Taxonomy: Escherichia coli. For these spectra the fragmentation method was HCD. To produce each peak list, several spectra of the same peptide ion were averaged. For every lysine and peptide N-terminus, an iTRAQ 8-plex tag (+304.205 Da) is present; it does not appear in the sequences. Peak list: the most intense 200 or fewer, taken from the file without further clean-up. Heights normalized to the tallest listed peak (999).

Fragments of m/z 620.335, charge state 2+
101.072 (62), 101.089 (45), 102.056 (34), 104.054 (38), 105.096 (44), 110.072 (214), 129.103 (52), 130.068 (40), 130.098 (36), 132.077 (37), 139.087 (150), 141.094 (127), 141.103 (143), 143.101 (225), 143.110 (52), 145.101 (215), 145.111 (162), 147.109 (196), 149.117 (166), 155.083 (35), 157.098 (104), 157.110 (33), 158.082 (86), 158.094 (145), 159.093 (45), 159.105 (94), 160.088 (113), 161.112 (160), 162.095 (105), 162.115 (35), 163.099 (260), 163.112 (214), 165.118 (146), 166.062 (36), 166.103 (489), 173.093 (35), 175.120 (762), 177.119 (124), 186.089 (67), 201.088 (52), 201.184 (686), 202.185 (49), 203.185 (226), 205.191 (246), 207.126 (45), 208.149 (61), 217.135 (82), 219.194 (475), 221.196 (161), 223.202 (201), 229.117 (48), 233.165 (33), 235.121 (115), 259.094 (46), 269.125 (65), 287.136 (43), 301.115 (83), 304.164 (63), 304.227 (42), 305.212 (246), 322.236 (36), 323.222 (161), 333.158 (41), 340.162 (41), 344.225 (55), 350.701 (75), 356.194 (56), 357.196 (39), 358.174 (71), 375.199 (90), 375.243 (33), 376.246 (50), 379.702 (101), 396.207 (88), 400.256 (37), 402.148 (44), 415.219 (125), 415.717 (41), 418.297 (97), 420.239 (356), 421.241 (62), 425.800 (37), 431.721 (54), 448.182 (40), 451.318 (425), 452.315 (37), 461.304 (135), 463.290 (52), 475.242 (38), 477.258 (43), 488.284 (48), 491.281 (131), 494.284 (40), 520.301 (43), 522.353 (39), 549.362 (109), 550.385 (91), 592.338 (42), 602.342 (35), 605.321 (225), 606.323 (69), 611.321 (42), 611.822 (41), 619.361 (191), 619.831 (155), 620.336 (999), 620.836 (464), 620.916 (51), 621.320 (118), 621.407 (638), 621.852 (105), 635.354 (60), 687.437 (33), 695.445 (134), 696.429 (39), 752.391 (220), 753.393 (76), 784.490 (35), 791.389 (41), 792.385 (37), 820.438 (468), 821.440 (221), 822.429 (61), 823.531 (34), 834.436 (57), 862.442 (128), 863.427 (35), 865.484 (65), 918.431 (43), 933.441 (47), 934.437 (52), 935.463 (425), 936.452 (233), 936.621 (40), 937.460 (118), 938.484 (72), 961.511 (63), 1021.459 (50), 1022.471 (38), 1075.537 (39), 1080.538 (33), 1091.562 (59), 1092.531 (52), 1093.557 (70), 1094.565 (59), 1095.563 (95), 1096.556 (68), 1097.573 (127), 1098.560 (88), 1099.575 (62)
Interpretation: DGQFIAER (very strong)
Theoretical neutral mass: 1238.6562 Da | Intensity explained: 28% | Source protein: Ribose import ATP-binding protein RbsA (rbsA, P04983) | Location: 216-223 | Protein's organism: Escherichia coli | Residues the ladder does not order: none
Peak identities:
175.120	y(1)
304.164	y(2)
375.199	y(3)
488.284	y(4)
635.354	y(5)
820.438	y(7)
420.239	b(1)
477.258	b(2)
605.321	b(3)
752.391	b(4)
865.484	b(5)
157.110	y(1)-18
158.094	y(1)-17
287.136	y(2)-17
357.196	y(3)-18
358.174	y(3)-17
611.321	parent-18(2+)
620.336	parent(2+)
333.158	internal GQF
101.072	immonium Q
102.056	immonium E
305.212	intact tag
421.241	b(1) isotope
606.323	b(3) isotope
611.822	parent-18(2+) isotope
620.836	parent(2+) isotope
753.393	b(4) isotope
821.440	y(7) isotope